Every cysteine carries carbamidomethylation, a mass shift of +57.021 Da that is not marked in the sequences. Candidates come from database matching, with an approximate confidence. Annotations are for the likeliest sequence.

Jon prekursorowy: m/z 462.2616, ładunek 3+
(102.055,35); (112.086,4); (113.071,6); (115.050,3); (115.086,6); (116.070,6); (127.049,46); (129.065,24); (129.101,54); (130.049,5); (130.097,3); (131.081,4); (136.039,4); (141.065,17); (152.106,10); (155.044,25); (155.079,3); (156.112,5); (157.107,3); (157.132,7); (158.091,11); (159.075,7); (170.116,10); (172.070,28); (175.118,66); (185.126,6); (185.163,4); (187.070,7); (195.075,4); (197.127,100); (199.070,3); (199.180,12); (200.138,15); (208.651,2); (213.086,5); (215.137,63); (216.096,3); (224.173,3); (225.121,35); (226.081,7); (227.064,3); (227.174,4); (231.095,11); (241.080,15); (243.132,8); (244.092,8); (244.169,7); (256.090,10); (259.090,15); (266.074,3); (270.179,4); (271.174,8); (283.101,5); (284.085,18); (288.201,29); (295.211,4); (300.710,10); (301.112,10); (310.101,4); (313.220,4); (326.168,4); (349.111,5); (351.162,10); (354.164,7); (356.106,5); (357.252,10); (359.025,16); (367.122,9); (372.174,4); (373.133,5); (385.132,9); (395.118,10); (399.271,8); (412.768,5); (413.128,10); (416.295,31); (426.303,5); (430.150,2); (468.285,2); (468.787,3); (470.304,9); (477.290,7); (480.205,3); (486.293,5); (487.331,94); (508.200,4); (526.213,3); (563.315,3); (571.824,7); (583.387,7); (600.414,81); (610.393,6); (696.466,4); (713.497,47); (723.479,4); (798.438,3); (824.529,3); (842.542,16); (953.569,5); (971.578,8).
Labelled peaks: 175.118: y1 | 288.201: y2 | 416.295: y3 | 208.651: y3²⁺ | 487.331: y4 | 244.169: y4²⁺ | 600.414: y5 | 300.710: y5²⁺ | 713.497: y6 | 357.252: y6²⁺ | 842.542: y7 | 971.578: y8 | 486.293: y8²⁺ | 571.824: y10²⁺ | 243.132: b2 | 157.107: y1-H2O | 158.091: y1-NH3 | 271.174: y2-NH3 | 399.271: y3-NH3 | 200.138: y3-NH3²⁺ | 470.304: y4-NH3 | 583.387: y5-NH3 | 696.466: y6-NH3 | 824.529: y7-H2O | 412.768: y7-H2O²⁺ | 953.569: y8-H2O | 477.290: y8-H2O²⁺ | 563.315: y10-NH3²⁺ | 225.121: b2-H2O | 526.213: b5-NH3 | 102.055: a1 | 215.137: a2 | 157.132: int. LA-CO | 172.070: int. GN | 185.126: int. LA | 199.180: int. LL-CO | 216.096: int. NE-CO | 226.081: int. NE-H2O | 227.174: int. LL | 231.095: int. EE-CO | 241.080: int. EE-H2O | 244.092: int. NE | 259.090: int. EE | 283.101: int. GNE-H2O | 301.112: int. GNE | 313.220: int. LAK | 354.164: int. EEL-H2O | 372.174: int. EEL | 373.133: int. NEE | 426.303: int. LLAK | 430.150: int. GNEE | 112.086: imm(R-NH3)
Proposed peptide: ELGNEELLAKLR (high, 99%)
Formula: C60H105N17O20; Monoisotopic mass: 1383.7722 Da; Intensity explained: 61%

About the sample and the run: Sample from Streptomyces coelicolor A3(2). Proteolysis was carried out with trypsin. The spectra come from Q Exactive, and fragmentation was by HCD.